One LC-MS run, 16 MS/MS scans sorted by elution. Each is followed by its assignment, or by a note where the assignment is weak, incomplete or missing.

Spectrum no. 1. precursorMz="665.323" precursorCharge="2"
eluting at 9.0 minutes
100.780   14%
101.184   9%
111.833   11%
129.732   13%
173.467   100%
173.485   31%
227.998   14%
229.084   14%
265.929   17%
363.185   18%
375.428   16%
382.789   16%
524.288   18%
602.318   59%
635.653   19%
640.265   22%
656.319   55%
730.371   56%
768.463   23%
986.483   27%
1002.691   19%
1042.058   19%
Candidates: {"QSQQQGAPAASEK": "high"}
Explained peaks:
100.780   14% [?]
101.184   9% [?]
111.833   11% [?]
129.732   13% [?]
173.467   100% [?]
173.485   31% [?]
227.998   14% [?]
229.084   14% [?]
265.929   17% [?]
363.185   18% [y3]
375.428   16% [?]
382.789   16% [?]
524.288   18% [?]
602.318   59% [y6]
635.653   19% [?]
640.265   22% [b6-NH3]
656.319   55% [p-H2O 2+]
730.371   56% [y8]
768.463   23% [?]
986.483   27% [y10]
1002.691   19% [?]
1042.058   19% [?]

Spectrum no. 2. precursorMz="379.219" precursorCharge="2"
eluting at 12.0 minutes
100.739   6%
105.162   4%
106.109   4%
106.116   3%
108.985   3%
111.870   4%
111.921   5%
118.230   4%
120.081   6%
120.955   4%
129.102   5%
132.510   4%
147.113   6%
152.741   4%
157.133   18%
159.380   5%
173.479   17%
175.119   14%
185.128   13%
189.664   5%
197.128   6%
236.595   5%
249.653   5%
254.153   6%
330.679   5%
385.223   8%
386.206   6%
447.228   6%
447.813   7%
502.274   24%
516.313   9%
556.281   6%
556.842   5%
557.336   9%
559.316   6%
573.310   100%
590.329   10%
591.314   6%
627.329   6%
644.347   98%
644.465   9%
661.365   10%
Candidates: {"IAANVNR": "high"}
Explained peaks:
100.739   6% [?]
105.162   4% [?]
106.109   4% [?]
106.116   3% [?]
108.985   3% [?]
111.870   4% [?]
111.921   5% [?]
118.230   4% [?]
120.081   6% [?]
120.955   4% [?]
129.102   5% [?]
132.510   4% [?]
147.113   6% [?]
152.741   4% [?]
157.133   18% [a2]
159.380   5% [?]
173.479   17% [?]
175.119   14% [y1]
185.128   13% [b2]
189.664   5% [?]
197.128   6% [?]
236.595   5% [?]
249.653   5% [?]
254.153   6% [?]
330.679   5% [?]
385.223   8% [?]
386.206   6% [?]
447.228   6% [?]
447.813   7% [?]
502.274   24% [y4]
516.313   9% [?]
556.281   6% [y5-NH3]
556.842   5% [?]
557.336   9% [?]
559.316   6% [?]
573.310   100% [y5]
590.329   10% [?]
591.314   6% [?]
627.329   6% [?]
644.347   98% [y6]
644.465   9% [?]
661.365   10% [?]

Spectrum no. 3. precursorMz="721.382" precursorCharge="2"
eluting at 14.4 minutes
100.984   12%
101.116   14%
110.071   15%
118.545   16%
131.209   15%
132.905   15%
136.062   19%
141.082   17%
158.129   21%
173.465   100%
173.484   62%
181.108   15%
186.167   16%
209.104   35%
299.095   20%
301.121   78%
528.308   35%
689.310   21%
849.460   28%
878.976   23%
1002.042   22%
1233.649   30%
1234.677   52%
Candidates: {"HAVGVEPSHPANVK": "low"}
Explained peaks:
100.984   12% [?]
101.116   14% [?]
110.071   15% [imm H]
118.545   16% [?]
131.209   15% [?]
132.905   15% [?]
136.062   19% [?]
141.082   17% [?]
158.129   21% [?]
173.465   100% [?]
173.484   62% [?]
181.108   15% [a2]
186.167   16% [?]
209.104   35% [b2]
299.095   20% [?]
301.121   78% [?]
528.308   35% [y5]
689.310   21% [?]
849.460   28% [y8]
878.976   23% [?]
1002.042   22% [?]
1233.649   30% [y12]
1234.677   52% [?]

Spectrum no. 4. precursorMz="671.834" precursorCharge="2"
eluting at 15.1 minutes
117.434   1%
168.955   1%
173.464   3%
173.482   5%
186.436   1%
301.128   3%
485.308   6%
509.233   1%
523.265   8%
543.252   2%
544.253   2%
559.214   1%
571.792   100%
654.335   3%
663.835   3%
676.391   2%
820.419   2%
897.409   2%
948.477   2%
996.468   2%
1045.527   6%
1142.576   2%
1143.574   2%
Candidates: {"AEPPGASSAGASNVK": "high"}
Explained peaks:
117.434   1% [?]
168.955   1% [?]
173.464   3% [?]
173.482   5% [?]
186.436   1% [?]
301.128   3% [?]
485.308   6% [?]
509.233   1% [?]
523.265   8% [y12 2+]
543.252   2% [?]
544.253   2% [?]
559.214   1% [?]
571.792   100% [y13 2+]
654.335   3% [?]
663.835   3% [?]
676.391   2% [?]
820.419   2% [y9]
897.409   2% [?]
948.477   2% [y11]
996.468   2% [?]
1045.527   6% [y12]
1142.576   2% [y13]
1143.574   2% [y13 iso1]

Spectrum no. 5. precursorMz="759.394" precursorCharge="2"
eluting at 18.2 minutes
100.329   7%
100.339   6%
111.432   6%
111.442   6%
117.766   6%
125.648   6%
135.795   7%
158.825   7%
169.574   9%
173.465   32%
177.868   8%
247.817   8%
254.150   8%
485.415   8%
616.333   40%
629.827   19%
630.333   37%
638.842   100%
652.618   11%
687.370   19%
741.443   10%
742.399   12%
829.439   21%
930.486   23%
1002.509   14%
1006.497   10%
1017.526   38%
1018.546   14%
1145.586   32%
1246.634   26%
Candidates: {"TAVTGASTAAAPAAETK": "high"}
Explained peaks:
100.329   7% [?]
100.339   6% [?]
111.432   6% [?]
111.442   6% [?]
117.766   6% [?]
125.648   6% [?]
135.795   7% [?]
158.825   7% [?]
169.574   9% [?]
173.465   32% [?]
177.868   8% [?]
247.817   8% [?]
254.150   8% [b3-H2O]
485.415   8% [?]
616.333   40% [y6]
629.827   19% [?]
630.333   37% [?]
638.842   100% [?]
652.618   11% [?]
687.370   19% [y7]
741.443   10% [?]
742.399   12% [?]
829.439   21% [y9]
930.486   23% [y10]
1002.509   14% [?]
1006.497   10% [?]
1017.526   38% [y11]
1018.546   14% [?]
1145.586   32% [y13]
1246.634   26% [y14]

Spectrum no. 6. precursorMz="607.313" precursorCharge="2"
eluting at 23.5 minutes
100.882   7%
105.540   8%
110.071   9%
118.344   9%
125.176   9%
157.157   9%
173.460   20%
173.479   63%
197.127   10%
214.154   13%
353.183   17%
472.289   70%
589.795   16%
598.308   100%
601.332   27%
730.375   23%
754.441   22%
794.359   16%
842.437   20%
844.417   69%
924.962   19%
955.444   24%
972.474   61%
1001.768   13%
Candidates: {"QLQNEEPSLR": "very high"}
Explained peaks:
100.882   7% [?]
105.540   8% [?]
110.071   9% [?]
118.344   9% [?]
125.176   9% [?]
157.157   9% [?]
173.460   20% [?]
173.479   63% [?]
197.127   10% [?]
214.154   13% [a2]
353.183   17% [b3-NH3]
472.289   70% [y4]
589.795   16% [?]
598.308   100% [p-H2O 2+]
601.332   27% [y5]
730.375   23% [y6]
754.441   22% [?]
794.359   16% [?]
842.437   20% [?]
844.417   69% [y7]
924.962   19% [?]
955.444   24% [y8-NH3]
972.474   61% [y8]
1001.768   13% [?]

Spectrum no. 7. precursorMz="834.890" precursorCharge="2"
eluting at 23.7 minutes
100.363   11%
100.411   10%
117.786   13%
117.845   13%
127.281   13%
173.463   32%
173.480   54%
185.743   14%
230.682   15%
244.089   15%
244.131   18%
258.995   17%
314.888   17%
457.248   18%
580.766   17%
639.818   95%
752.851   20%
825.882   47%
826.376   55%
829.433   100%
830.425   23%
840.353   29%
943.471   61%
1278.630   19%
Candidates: {"SSSEPTHNPFQAPNR": "high"}
Explained peaks:
100.363   11% [?]
100.411   10% [?]
117.786   13% [?]
117.845   13% [?]
127.281   13% [?]
173.463   32% [?]
173.480   54% [?]
185.743   14% [?]
230.682   15% [?]
244.089   15% [b3-H2O]
244.131   18% [?]
258.995   17% [?]
314.888   17% [?]
457.248   18% [y4]
580.766   17% [?]
639.818   95% [y11 2+]
752.851   20% [?]
825.882   47% [p-H2O 2+]
826.376   55% [p-NH3 2+]
829.433   100% [y7]
830.425   23% [?]
840.353   29% [b8]
943.471   61% [y8]
1278.630   19% [y11]

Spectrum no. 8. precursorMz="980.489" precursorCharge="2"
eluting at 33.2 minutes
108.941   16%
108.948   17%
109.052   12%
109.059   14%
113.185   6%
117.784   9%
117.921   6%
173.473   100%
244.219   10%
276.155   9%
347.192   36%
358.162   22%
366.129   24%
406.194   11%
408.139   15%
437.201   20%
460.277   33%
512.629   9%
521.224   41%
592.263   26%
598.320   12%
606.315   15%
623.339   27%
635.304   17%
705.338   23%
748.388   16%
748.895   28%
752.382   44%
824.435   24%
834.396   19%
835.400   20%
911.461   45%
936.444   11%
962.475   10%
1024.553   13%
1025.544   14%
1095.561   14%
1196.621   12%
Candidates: {"YSDVPTTTAISPEPASPAR": "high"}
Explained peaks:
108.941   16% [?]
108.948   17% [?]
109.052   12% [?]
109.059   14% [?]
113.185   6% [?]
117.784   9% [?]
117.921   6% [?]
173.473   100% [?]
244.219   10% [?]
276.155   9% [?]
347.192   36% [?]
358.162   22% [?]
366.129   24% [b3]
406.194   11% [?]
408.139   15% [?]
437.201   20% [?]
460.277   33% [?]
512.629   9% [?]
521.224   41% [?]
592.263   26% [?]
598.320   12% [y6]
606.315   15% [?]
623.339   27% [?]
635.304   17% [?]
705.338   23% [?]
748.388   16% [y15 2+]
748.895   28% [y15 2+ iso1]
752.382   44% [?]
824.435   24% [y8]
834.396   19% [?]
835.400   20% [?]
911.461   45% [y9]
936.444   11% [b9]
962.475   10% [?]
1024.553   13% [y10]
1025.544   14% [?]
1095.561   14% [y11]
1196.621   12% [y12]

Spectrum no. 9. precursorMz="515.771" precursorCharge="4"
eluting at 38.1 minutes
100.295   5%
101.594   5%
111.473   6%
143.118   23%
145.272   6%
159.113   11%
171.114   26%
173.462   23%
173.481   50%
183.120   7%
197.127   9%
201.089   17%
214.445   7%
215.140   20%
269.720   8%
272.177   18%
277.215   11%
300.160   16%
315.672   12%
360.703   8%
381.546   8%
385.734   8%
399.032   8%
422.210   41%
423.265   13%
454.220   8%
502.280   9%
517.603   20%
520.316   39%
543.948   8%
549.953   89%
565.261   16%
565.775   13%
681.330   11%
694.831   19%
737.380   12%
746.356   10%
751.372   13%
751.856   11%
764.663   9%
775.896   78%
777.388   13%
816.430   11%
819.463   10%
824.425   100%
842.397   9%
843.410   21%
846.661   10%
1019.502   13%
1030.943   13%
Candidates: {"VAEIPPAVHQMETHPYLK": "high"}
Explained peaks:
100.295   5% [?]
101.594   5% [?]
111.473   6% [?]
143.118   23% [a2]
145.272   6% [?]
159.113   11% [?]
171.114   26% [b2]
173.462   23% [?]
173.481   50% [?]
183.120   7% [?]
197.127   9% [?]
201.089   17% [internal AE]
214.445   7% [?]
215.140   20% [?]
269.720   8% [?]
272.177   18% [?]
277.215   11% [?]
300.160   16% [b3]
315.672   12% [?]
360.703   8% [?]
381.546   8% [?]
385.734   8% [?]
399.032   8% [?]
422.210   41% [?]
423.265   13% [y3]
454.220   8% [?]
502.280   9% [internal PPAVH]
517.603   20% [y13 3+]
520.316   39% [y4]
543.948   8% [?]
549.953   89% [y14 3+]
565.261   16% [?]
565.775   13% [?]
681.330   11% [?]
694.831   19% [?]
737.380   12% [?]
746.356   10% [?]
751.372   13% [?]
751.856   11% [?]
764.663   9% [?]
775.896   78% [y13 2+]
777.388   13% [?]
816.430   11% [?]
819.463   10% [?]
824.425   100% [y14 2+]
842.397   9% [?]
843.410   21% [?]
846.661   10% [?]
1019.502   13% [?]
1030.943   13% [?]

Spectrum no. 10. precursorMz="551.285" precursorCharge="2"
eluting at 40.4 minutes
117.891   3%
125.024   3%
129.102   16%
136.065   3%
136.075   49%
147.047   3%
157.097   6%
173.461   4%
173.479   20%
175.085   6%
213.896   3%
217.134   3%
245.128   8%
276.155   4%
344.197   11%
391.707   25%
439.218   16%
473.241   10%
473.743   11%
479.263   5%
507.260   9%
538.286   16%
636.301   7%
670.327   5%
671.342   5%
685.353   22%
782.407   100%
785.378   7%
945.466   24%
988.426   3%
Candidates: {"GVYPFVYEK": "very high"}
Explained peaks:
117.891   3% [?]
125.024   3% [?]
129.102   16% [a2]
136.065   3% [?]
136.075   49% [imm Y]
147.047   3% [?]
157.097   6% [b2]
173.461   4% [?]
173.479   20% [?]
175.085   6% [?]
213.896   3% [?]
217.134   3% [internal PF-CO]
245.128   8% [internal PF]
276.155   4% [y2]
344.197   11% [internal PFV]
391.707   25% [y6 2+]
439.218   16% [y3]
473.241   10% [y7 2+]
473.743   11% [y7 2+ iso1]
479.263   5% [?]
507.260   9% [internal VYPF]
538.286   16% [y4]
636.301   7% [internal PFVYE]
670.327   5% [?]
671.342   5% [?]
685.353   22% [y5]
782.407   100% [y6]
785.378   7% [?]
945.466   24% [y7]
988.426   3% [?]

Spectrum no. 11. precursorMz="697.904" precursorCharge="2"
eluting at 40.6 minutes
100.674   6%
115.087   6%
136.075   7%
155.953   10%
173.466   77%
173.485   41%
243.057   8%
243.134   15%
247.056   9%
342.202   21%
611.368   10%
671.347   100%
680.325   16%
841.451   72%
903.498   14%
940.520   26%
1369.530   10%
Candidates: {"LEVIVGIPPSSQR": "very high"}
Explained peaks:
100.674   6% [?]
115.087   6% [?]
136.075   7% [?]
155.953   10% [?]
173.466   77% [?]
173.485   41% [?]
243.057   8% [?]
243.134   15% [b2]
247.056   9% [?]
342.202   21% [b3]
611.368   10% [?]
671.347   100% [y6]
680.325   16% [?]
841.451   72% [y8]
903.498   14% [?]
940.520   26% [y9]
1369.530   10% [?]

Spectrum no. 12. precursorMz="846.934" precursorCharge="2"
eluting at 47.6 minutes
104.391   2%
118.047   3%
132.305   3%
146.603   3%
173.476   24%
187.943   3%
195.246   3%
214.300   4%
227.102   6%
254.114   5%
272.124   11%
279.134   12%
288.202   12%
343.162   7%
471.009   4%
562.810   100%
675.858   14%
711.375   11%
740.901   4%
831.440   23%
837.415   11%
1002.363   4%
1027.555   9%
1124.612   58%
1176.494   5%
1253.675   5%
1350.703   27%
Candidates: {"EAAAPEPPVPSMIDLR": "high"}
Explained peaks:
104.391   2% [?]
118.047   3% [?]
132.305   3% [?]
146.603   3% [?]
173.476   24% [?]
187.943   3% [?]
195.246   3% [?]
214.300   4% [?]
227.102   6% [internal PE]
254.114   5% [b3-H2O]
272.124   11% [b3]
279.134   12% [?]
288.202   12% [y2]
343.162   7% [b4]
471.009   4% [?]
562.810   100% [y10 2+]
675.858   14% [y12 2+]
711.375   11% [y13 2+]
740.901   4% [?]
831.440   23% [y7]
837.415   11% [?]
1002.363   4% [?]
1027.555   9% [y9]
1124.612   58% [y10]
1176.494   5% [?]
1253.675   5% [?]
1350.703   27% [y12]

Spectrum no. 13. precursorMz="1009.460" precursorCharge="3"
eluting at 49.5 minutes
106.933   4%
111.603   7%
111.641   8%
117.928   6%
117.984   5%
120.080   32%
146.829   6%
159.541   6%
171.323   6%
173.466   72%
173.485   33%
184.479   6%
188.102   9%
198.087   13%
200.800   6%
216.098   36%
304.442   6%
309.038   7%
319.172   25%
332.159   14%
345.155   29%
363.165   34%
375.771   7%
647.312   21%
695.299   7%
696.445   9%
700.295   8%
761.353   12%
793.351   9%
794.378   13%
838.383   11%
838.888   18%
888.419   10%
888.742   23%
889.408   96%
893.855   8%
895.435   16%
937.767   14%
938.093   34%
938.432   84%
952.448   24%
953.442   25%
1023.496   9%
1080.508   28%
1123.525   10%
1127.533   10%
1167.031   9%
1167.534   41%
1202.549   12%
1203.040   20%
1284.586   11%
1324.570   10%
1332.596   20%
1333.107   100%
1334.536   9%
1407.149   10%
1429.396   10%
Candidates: {"NTFPYASNLDEVHGGSAWGAGTFAAADGSR": "high"}
Explained peaks:
106.933   4% [?]
111.603   7% [?]
111.641   8% [?]
117.928   6% [?]
117.984   5% [?]
120.080   32% [imm F]
146.829   6% [?]
159.541   6% [?]
171.323   6% [?]
173.466   72% [?]
173.485   33% [?]
184.479   6% [?]
188.102   9% [a2]
198.087   13% [b2-H2O]
200.800   6% [?]
216.098   36% [b2]
304.442   6% [?]
309.038   7% [?]
319.172   25% [y3]
332.159   14% [internal PYA]
345.155   29% [b3-H2O]
363.165   34% [b3]
375.771   7% [?]
647.312   21% [y7]
695.299   7% [?]
696.445   9% [?]
700.295   8% [?]
761.353   12% [?]
793.351   9% [b15-NH3 2+]
794.378   13% [y8]
838.383   11% [y18 2+]
838.888   18% [y18 2+ iso1]
888.419   10% [?]
888.742   23% [y27 3+]
889.408   96% [?]
893.855   8% [?]
895.435   16% [y9]
937.767   14% [y28 3+]
938.093   34% [?]
938.432   84% [?]
952.448   24% [y10]
953.442   25% [?]
1023.496   9% [?]
1080.508   28% [y12]
1123.525   10% [?]
1127.533   10% [?]
1167.031   9% [y24 2+]
1167.534   41% [?]
1202.549   12% [y25 2+]
1203.040   20% [y25 2+ iso1]
1284.586   11% [?]
1324.570   10% [?]
1332.596   20% [y27 2+]
1333.107   100% [?]
1334.536   9% [?]
1407.149   10% [?]
1429.396   10% [?]

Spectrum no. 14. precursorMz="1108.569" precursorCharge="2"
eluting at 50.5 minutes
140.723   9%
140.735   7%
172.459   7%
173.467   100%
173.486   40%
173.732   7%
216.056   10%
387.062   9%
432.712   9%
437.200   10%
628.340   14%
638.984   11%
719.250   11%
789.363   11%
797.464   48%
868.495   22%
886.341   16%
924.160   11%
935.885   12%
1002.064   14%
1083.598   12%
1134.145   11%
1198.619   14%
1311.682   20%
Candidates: {"VSDYVQNVIDNTAPANVAIGR": "high"}
Explained peaks:
140.723   9% [?]
140.735   7% [?]
172.459   7% [?]
173.467   100% [?]
173.486   40% [?]
173.732   7% [?]
216.056   10% [?]
387.062   9% [?]
432.712   9% [?]
437.200   10% [?]
628.340   14% [?]
638.984   11% [?]
719.250   11% [?]
789.363   11% [?]
797.464   48% [y8]
868.495   22% [y9]
886.341   16% [?]
924.160   11% [?]
935.885   12% [?]
1002.064   14% [?]
1083.598   12% [y11]
1134.145   11% [?]
1198.619   14% [y12]
1311.682   20% [y13]

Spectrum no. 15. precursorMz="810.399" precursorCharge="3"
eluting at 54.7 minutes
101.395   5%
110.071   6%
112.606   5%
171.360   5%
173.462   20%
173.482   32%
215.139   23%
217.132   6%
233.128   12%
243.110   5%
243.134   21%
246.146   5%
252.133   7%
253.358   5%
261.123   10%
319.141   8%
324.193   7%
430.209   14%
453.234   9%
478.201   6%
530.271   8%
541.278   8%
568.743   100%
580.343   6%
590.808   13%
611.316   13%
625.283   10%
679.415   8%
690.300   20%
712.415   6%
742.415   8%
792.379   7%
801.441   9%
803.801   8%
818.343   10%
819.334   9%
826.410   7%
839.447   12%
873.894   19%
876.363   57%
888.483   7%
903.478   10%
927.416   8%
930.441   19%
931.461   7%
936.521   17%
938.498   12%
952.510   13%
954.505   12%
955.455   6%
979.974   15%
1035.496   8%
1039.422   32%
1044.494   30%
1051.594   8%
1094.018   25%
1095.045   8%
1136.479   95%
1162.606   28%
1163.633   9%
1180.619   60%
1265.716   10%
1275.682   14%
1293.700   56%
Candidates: {"EILHLTDKETIEFSAHEDSSK": "low"}
Explained peaks:
101.395   5% [?]
110.071   6% [imm H]
112.606   5% [?]
171.360   5% [?]
173.462   20% [?]
173.482   32% [?]
215.139   23% [a2]
217.132   6% [?]
233.128   12% [?]
243.110   5% [?]
243.134   21% [b2]
246.146   5% [?]
252.133   7% [?]
253.358   5% [?]
261.123   10% [?]
319.141   8% [?]
324.193   7% [?]
430.209   14% [?]
453.234   9% [?]
478.201   6% [?]
530.271   8% [?]
541.278   8% [?]
568.743   100% [y10 2+]
580.343   6% [?]
590.808   13% [b10 2+]
611.316   13% [?]
625.283   10% [y11 2+]
679.415   8% [?]
690.300   20% [?]
712.415   6% [?]
742.415   8% [?]
792.379   7% [?]
801.441   9% [?]
803.801   8% [?]
818.343   10% [?]
819.334   9% [?]
826.410   7% [?]
839.447   12% [?]
873.894   19% [?]
876.363   57% [?]
888.483   7% [?]
903.478   10% [?]
927.416   8% [?]
930.441   19% [?]
931.461   7% [?]
936.521   17% [?]
938.498   12% [?]
952.510   13% [?]
954.505   12% [?]
955.455   6% [?]
979.974   15% [?]
1035.496   8% [?]
1039.422   32% [?]
1044.494   30% [?]
1051.594   8% [?]
1094.018   25% [y19 2+]
1095.045   8% [?]
1136.479   95% [y10]
1162.606   28% [b10-H2O]
1163.633   9% [?]
1180.619   60% [b10]
1265.716   10% [?]
1275.682   14% [b11-H2O]
1293.700   56% [b11]

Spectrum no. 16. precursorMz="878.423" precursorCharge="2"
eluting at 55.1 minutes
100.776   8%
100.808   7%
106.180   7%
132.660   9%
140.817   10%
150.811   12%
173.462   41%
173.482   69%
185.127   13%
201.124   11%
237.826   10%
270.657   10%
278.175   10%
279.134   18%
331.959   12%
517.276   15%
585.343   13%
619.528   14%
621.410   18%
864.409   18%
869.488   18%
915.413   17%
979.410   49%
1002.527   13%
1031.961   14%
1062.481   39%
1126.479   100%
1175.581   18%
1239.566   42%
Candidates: {"ALANFLFDDENAM[Oxidation]IR": "high"}
Explained peaks:
100.776   8% [?]
100.808   7% [?]
106.180   7% [?]
132.660   9% [?]
140.817   10% [?]
150.811   12% [?]
173.462   41% [?]
173.482   69% [?]
185.127   13% [b2]
201.124   11% [?]
237.826   10% [?]
270.657   10% [?]
278.175   10% [?]
279.134   18% [?]
331.959   12% [?]
517.276   15% [b5]
585.343   13% [?]
619.528   14% [?]
621.410   18% [?]
864.409   18% [?]
869.488   18% [?]
915.413   17% [y8-CH4SO]
979.410   49% [y8]
1002.527   13% [?]
1031.961   14% [?]
1062.481   39% [y9-CH4SO]
1126.479   100% [y9]
1175.581   18% [?]
1239.566   42% [y10]

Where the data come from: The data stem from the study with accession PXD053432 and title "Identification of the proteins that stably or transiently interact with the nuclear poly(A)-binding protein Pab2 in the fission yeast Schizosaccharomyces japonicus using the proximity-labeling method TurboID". Sample origin: Schizosaccharomyces japonicus. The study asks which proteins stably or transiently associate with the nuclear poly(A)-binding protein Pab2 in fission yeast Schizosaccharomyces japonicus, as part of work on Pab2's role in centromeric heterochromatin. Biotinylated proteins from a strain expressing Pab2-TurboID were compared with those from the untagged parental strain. Cells lysed in RIPA buffer; biotinylated proteins captured on streptavidin beads, trypsin-digested, desalted on SOLAµ plates; label-free nanoLC-MS/MS (Easy-nLC 1200, 60-min C18 gradient) on Orbitrap Fusion; MaxQuant search. Experimental condition: material: vegetative cells; genotype: Pab2-TurboID fusion; treatment: bait: Pab2-TurboID proximity labeling; extract: streptavidin enrichment of biotinylated proteins. The sample was digested using trypsin. MS/MS on Orbitrap Fusion, fragmentation by HCD.